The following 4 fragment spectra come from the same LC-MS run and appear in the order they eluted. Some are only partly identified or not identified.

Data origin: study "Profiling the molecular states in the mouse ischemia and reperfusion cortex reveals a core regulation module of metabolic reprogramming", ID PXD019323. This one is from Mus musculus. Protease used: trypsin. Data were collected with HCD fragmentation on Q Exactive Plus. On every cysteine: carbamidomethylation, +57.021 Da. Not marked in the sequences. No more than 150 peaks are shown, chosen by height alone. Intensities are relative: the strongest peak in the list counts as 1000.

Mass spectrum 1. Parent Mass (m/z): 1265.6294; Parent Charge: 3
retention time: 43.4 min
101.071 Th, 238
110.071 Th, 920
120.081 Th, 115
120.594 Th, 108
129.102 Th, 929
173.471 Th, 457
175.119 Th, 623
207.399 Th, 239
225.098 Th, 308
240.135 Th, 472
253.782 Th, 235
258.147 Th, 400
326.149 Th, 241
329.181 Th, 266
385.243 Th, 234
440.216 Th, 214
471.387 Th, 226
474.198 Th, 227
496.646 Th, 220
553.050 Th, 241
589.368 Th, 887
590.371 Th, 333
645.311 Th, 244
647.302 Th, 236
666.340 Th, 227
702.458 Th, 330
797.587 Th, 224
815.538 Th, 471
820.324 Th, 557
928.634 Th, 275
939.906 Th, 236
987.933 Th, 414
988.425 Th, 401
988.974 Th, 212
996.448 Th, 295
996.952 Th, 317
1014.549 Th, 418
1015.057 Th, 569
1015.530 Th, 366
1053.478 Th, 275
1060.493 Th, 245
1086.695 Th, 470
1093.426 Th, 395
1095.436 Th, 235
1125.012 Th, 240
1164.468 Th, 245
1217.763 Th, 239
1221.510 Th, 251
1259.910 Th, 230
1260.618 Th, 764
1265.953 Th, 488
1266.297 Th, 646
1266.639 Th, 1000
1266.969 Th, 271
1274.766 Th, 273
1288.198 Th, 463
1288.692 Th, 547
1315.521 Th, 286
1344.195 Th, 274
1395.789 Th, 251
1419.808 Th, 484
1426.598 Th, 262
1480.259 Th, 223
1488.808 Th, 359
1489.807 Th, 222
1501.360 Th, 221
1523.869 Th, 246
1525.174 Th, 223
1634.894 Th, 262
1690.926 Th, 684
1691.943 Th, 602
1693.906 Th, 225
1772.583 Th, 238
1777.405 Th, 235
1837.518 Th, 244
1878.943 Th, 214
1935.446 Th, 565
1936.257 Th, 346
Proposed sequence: KEAESCDCLQGFQLTHSLGGGTGSGMGTLLISK[+86.0368]IR
Reliability: 0.40
Annotated peaks:
101.071 immonium Q
110.071 immonium H
120.081 immonium F
175.119 y1
240.135 b2-18
258.147 b2
326.149 int THS
329.181 b3
440.216 b4-18
589.368 y4
590.371 y4 isotope
702.458 y5
815.538 y6
820.324 b7
928.634 y7
987.933 b17-17^2
996.448 b17^2
996.952 b17^2 isotope
1014.549 y20^2
1015.057 y20^2 isotope
1086.695 y9
1093.426 b9
1221.510 b10
1274.766 y11
1690.926 y17
1691.943 y17 isotope

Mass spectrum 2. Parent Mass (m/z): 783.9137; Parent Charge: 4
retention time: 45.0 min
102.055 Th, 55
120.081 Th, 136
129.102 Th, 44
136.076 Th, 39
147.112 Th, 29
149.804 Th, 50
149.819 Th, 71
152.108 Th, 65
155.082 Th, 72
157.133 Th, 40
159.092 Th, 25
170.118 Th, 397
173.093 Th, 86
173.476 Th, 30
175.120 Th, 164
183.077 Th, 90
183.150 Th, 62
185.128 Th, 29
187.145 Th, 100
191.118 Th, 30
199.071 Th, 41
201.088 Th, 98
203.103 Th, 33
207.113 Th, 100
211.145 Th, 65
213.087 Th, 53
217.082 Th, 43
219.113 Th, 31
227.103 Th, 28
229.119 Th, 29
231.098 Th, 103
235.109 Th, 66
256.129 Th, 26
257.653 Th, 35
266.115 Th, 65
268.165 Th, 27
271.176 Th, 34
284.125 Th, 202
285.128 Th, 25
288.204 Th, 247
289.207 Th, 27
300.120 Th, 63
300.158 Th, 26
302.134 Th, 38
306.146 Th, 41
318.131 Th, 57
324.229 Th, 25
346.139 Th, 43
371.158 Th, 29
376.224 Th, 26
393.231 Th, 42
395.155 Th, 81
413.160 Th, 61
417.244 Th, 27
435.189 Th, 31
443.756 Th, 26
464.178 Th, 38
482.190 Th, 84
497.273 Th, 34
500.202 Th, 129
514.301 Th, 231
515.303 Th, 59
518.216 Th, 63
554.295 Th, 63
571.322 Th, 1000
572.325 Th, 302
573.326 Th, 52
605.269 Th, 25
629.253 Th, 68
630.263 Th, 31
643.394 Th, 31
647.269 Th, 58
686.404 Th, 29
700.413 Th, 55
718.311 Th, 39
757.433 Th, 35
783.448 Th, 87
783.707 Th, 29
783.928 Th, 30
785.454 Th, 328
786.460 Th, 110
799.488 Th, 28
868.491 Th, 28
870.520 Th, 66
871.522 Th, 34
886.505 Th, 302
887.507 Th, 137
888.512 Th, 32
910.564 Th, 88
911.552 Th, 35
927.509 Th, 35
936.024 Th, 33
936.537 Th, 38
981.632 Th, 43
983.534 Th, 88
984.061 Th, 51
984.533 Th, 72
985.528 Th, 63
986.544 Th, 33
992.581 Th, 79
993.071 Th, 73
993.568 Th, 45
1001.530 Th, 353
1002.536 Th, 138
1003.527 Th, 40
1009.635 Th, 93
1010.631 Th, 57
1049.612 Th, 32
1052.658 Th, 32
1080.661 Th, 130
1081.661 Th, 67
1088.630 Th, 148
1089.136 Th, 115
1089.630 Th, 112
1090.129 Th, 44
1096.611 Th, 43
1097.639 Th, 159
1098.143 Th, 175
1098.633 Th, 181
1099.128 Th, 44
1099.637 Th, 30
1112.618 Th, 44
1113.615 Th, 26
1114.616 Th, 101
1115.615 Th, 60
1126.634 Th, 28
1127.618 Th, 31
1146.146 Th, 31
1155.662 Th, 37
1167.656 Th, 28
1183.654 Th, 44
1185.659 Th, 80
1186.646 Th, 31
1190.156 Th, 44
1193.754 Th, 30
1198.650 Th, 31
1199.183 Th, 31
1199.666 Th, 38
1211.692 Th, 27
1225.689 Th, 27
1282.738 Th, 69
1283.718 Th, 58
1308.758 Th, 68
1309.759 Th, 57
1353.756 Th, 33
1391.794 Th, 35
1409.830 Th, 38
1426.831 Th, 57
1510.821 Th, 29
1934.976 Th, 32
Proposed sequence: EATESFASDPILYRPVAVALDTK[+86.0368]GPEIR selected as M+1
Reliability: 0.90
Annotated peaks:
102.055 a1
120.081 immonium F
136.076 immonium Y
155.082 int GP
157.133 int AL-28
173.093 a2
175.120 y1
183.077 b2-18
183.150 int PI-28
185.128 int AL
191.118 int FA-28
199.071 int ES-18
201.088 b2
203.103 int TE-28
207.113 int SF-28
211.145 int PI
213.087 int DP
217.082 int ES
219.113 int FA
227.103 int PE
229.119 int LD
231.098 int TE
235.109 int SF
257.653 y4^2
268.165 int PVA
271.176 y2-17
284.125 b3-18
285.128 b3-18 isotope
288.204 y2
289.207 y2 isotope
300.120 int SDP
300.158 int ALD
302.134 b3
306.146 int SFA
318.131 int TES
324.229 int PIL
371.158 int ASDP
393.231 y6^2
417.244 y3
435.189 int ESFA
443.756 y7^2
497.273 y4-17
500.202 b5-18
514.301 y4
515.303 y4 isotope
518.216 b5
554.295 y5-17
571.322 y5
572.325 y5 isotope
573.326 y5 2nd isotope
643.394 int PILYR
647.269 b6-18
718.311 b7-18
868.491 y7-18
886.505 y7
887.507 y7 isotope
888.512 y7 2nd isotope
927.509 y16-17^2
936.024 y16^2
984.061 y17-17^2
992.581 y17^2
1001.530 y8
1002.536 y8 isotope
1088.630 y19-18^2
1089.136 y19-18^2 isotope
1089.630 y19-18^2 2nd isotope
1090.129 y19-18^2 3rd isotope
1096.611 y9-18
1097.639 y19^2
1098.143 y19^2 isotope
1114.616 y9
1115.615 y9 isotope
1146.146 y20-18^2
1167.656 y10-18
1185.659 y10
1190.156 y21-17^2

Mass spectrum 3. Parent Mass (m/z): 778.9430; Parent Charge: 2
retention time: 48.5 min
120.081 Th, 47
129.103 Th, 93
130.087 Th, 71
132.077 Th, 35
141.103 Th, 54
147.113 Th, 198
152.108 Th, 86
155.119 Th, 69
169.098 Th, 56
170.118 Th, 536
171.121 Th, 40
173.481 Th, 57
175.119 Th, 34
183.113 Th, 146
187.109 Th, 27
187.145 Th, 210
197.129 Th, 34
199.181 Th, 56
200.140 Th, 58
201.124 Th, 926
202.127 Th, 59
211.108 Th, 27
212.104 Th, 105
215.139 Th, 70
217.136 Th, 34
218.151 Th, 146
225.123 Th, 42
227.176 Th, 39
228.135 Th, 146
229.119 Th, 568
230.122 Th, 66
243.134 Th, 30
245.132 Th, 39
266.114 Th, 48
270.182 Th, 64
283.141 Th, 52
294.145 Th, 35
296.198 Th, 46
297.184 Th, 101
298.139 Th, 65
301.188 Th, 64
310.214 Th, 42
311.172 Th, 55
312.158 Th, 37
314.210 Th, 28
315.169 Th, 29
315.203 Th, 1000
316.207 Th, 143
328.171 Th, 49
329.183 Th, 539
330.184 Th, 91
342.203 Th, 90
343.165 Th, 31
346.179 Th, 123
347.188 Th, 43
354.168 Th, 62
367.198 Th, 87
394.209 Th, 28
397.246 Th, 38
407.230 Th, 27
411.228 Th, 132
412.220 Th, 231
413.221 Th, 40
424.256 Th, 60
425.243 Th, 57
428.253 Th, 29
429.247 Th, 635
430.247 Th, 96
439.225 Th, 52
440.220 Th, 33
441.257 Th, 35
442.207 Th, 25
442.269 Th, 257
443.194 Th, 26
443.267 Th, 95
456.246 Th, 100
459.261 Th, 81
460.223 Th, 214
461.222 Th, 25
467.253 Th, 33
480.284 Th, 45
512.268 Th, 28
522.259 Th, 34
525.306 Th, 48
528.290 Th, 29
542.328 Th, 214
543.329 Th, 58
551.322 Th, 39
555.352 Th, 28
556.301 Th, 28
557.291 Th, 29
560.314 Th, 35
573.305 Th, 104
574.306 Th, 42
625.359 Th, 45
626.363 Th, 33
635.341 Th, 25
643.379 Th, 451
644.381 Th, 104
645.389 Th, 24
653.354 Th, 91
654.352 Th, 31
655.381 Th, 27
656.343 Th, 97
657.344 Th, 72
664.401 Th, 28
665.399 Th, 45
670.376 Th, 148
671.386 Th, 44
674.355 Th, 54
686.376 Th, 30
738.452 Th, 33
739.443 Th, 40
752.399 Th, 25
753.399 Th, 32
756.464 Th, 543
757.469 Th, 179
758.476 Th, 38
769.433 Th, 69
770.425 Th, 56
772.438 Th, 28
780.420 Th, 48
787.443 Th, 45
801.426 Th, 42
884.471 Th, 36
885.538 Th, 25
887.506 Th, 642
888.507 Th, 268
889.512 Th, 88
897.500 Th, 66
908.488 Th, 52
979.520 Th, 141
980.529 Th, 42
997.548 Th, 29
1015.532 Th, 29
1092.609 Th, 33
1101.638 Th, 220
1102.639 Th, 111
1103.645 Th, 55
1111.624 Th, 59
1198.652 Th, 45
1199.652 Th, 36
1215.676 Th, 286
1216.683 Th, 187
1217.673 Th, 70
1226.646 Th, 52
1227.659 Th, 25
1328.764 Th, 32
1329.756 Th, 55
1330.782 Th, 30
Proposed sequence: DLINK[+86.0368]MLTINPAK
Reliability: 0.90
Annotated peaks:
129.103 y1-18
130.087 y1-17
141.103 int PA-28
147.113 y1
169.098 int PA
187.145 int LT-28
197.129 int LT-18
199.181 int LI-28
200.140 y2-18
201.124 a2
202.127 a2 isotope
211.108 b2-18
212.104 int NP
215.139 int LT
217.136 int ML-28
218.151 y2
227.176 int LI
228.135 int IN
229.119 b2
230.122 b2 isotope
245.132 int ML
283.141 int NPA
301.188 int NK[+86.0368]-28
314.210 a3
315.203 y3
316.207 y3 isotope
329.183 int NK[+86.0368]
330.184 int NK[+86.0368] isotope
342.203 b3
346.179 int K[+86.0368]M
412.220 y4-17
413.221 y4-17 isotope
428.253 a4
429.247 y4
430.247 y4 isotope
442.269 int INK[+86.0368]
456.246 b4
460.223 int NK[+86.0368]M
461.222 int NK[+86.0368]M isotope
525.306 y5-17
542.328 y5
543.329 y5 isotope
551.322 y9^2
555.352 int LINK[+86.0368]
560.314 int K[+86.0368]MLT
573.305 int INK[+86.0368]M
574.306 int INK[+86.0368]M isotope
643.379 y6
644.381 y6 isotope
645.389 y6 2nd isotope
653.354 b5-17
654.352 b5-17 isotope
670.376 b5
738.452 y7-18
739.443 y7-17
756.464 y7
757.469 y7 isotope
758.476 y7 2nd isotope
770.425 precursor-17^2
801.426 b6
887.506 y8
888.507 y8 isotope
889.512 y8 2nd isotope
997.548 b8-18
1101.638 y9
1102.639 y9 isotope
1103.645 y9 2nd isotope
1198.652 y10-17
1199.652 y10-17 isotope
1215.676 y10
1216.683 y10 isotope
1328.764 y11

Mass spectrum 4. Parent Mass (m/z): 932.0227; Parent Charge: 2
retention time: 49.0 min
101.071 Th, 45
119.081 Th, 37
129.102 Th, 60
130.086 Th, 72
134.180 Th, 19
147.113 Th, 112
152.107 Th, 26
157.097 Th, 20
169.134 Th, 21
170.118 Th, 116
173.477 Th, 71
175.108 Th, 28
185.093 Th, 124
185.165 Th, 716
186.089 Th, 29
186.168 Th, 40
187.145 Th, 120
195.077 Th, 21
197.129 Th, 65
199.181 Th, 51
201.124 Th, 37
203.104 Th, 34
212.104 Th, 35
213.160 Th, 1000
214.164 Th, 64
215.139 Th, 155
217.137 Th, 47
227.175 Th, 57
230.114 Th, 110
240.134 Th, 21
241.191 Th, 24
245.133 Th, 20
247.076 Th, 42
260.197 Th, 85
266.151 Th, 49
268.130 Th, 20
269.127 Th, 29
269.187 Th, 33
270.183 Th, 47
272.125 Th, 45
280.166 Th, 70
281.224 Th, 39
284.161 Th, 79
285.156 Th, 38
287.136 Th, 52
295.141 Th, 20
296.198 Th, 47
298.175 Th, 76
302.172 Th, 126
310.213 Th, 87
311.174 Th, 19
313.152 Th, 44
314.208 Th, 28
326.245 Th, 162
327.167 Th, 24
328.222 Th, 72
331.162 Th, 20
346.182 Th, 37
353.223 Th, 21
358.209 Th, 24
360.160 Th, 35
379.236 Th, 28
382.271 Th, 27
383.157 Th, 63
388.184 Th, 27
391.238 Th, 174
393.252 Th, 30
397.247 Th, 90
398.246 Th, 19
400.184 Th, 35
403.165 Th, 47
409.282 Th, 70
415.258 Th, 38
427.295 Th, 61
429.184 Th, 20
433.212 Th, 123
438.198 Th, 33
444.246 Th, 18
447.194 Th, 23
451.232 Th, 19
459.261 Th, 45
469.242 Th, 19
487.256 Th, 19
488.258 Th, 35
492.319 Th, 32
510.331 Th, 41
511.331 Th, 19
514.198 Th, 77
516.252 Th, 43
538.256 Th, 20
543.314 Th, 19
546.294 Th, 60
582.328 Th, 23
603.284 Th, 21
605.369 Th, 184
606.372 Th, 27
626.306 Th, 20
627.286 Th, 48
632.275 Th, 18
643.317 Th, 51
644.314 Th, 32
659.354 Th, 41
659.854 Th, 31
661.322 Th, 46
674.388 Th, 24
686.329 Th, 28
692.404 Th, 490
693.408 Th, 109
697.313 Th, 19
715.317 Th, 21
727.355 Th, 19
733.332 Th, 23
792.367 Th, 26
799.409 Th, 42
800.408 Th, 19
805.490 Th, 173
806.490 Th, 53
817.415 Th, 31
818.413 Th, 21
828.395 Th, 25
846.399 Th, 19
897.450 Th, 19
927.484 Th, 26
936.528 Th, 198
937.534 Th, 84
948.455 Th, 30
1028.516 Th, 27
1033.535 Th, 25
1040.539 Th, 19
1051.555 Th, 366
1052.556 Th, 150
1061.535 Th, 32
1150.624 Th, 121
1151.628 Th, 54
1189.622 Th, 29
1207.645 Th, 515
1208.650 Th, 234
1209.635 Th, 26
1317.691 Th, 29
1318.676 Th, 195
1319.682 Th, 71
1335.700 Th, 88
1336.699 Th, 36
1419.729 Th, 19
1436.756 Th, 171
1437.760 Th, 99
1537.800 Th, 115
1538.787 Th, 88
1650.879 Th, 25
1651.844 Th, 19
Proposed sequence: VLLTTQGVDMISK[+86.0368]MLK
Reliability: 0.90
Annotated peaks:
101.071 immonium Q
129.102 y1-18
130.086 y1-17
147.113 y1
157.097 int GV
175.108 int TT-28
185.093 int TT-18
185.165 a2
186.089 int QG
186.168 a2 isotope
187.145 int LT-28
197.129 int LT-18
199.181 int LL-28
201.124 int IS
203.104 int TT
212.104 int TQ-18
213.160 b2
214.164 b2 isotope
215.139 int LT
217.137 int MI-28
227.175 int LL
230.114 int TQ
245.133 int MI
247.076 int DM
260.197 y2
269.127 int TQG-18
272.125 int GVD
284.161 int SK[+86.0368]-18
285.156 int QGV
287.136 int TQG
302.172 int SK[+86.0368]
310.213 int LLT-18
313.152 int TTQ-18
326.245 b3
328.222 int LLT
331.162 int TTQ
346.182 int K[+86.0368]M
360.160 int DMI
388.184 int TTQG
391.238 y3
397.247 int ISK[+86.0368]-18
400.184 int QGVD
403.165 int GVDM
409.282 b4-18
415.258 int ISK[+86.0368]
427.295 b4
433.212 int SK[+86.0368]M
444.246 int LTTQ
447.194 int DMIS
459.261 int K[+86.0368]ML
510.331 b5-18
511.331 b5-18 isotope
546.294 int MISK[+86.0368]
605.369 y4
606.372 y4 isotope
659.354 y11-18^2
659.854 y11-18^2 isotope
674.388 y5-18
692.404 y5
693.408 y5 isotope
805.490 y6
806.490 y6 isotope
936.528 y7
937.534 y7 isotope
1033.535 y8-18
1040.539 b10-18
1051.555 y8
1052.556 y8 isotope
1150.624 y9
1151.628 y9 isotope
1207.645 y10
1208.650 y10 isotope
1317.691 y11-18
1318.676 y11-17
1319.682 y11-17 isotope
1335.700 y11
1336.699 y11 isotope
1419.729 y12-17
1436.756 y12
1437.760 y12 isotope
1537.800 y13
1650.879 y14